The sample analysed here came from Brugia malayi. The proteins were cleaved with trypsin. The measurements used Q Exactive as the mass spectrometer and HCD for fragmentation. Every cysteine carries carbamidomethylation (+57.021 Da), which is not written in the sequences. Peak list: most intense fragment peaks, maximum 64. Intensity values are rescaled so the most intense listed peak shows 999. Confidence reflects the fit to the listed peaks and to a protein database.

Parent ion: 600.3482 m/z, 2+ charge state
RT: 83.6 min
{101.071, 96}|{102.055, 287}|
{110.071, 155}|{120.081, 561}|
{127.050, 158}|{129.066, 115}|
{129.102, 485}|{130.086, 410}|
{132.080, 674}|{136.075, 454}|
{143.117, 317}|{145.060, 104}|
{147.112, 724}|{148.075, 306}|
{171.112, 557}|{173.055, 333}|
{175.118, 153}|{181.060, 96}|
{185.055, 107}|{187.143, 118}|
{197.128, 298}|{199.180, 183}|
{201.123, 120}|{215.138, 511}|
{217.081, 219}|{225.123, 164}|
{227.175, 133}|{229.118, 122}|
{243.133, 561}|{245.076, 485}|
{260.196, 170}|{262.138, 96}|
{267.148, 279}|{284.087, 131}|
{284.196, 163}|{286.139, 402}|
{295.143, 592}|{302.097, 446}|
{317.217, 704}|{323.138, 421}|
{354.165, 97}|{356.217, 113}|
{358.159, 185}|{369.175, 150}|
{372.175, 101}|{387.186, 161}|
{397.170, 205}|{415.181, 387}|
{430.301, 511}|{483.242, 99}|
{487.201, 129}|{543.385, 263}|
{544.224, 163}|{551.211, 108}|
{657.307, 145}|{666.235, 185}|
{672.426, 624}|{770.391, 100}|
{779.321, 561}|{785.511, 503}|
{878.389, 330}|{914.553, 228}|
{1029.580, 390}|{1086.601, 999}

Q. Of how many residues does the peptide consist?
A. The peptide is 11 residues long.

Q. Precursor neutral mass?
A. 1198.682 Da, obtained as 2 × (m/z − 1.00728).

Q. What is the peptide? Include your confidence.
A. DIGEQ[Deamidated]LLIAVK
Assignment confidence: secure, 99%

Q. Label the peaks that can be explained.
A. y1 147.11, y3 317.22, y4 430.30, y7 785.51, y1-18 129.10, y1-17 130.09, b3 286.14, b4 415.18, immonium E 102.06, y5 543.39, y8 914.55, b4-18 397.17, int(IAV) 284.20, b5 544.22, a4 387.19, b6 657.31, b2 229.12, a2 201.12, int(Q[Deamidated]LL) 356.22, int(EQ[Deamidated]L) 372.18, b7 770.39, int(EQ[Deamidated]L-18) 354.17

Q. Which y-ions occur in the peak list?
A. y1, y3, y4, y5, y7 and y8.

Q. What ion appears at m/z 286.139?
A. That peak, m/z 286.139, is b3: the first 3 residues (DIG), charge 1+.

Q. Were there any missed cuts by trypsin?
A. None.

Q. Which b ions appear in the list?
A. b2, b3, b4, b5, b6 and b7.